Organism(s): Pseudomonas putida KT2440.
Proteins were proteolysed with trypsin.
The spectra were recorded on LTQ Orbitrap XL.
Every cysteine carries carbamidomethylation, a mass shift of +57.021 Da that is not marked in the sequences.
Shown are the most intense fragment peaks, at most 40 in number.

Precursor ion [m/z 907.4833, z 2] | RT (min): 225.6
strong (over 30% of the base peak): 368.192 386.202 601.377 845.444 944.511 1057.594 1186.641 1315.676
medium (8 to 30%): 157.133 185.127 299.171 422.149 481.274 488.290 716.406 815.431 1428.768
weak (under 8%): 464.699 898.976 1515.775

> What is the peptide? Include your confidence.
ALNSIEELVEDIRQGK (99%)

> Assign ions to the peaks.
y_11 at 1315.68, y_5 at 601.38, y_8 at 944.51, y_7 at 845.44, y_10 at 1186.64, y_9 at 1057.59, b_4 at 386.20, b_4-H2O at 368.19, y_14++ at 815.43, y_6 at 716.41, y_4 at 488.29, b_5-H2O at 481.27, a_2 at 157.13, b_3 at 299.17, b_2 at 185.13, y_12 at 1428.77, precursor-NH3++ at 898.98, y_13 at 1515.78

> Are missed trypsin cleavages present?
Total missed: 1 (after R13).

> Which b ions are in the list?
b2, b3 and b4.

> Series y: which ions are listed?
y4, y5, y6, y7, y8, y9, y10, y11, y12, y13 and y14.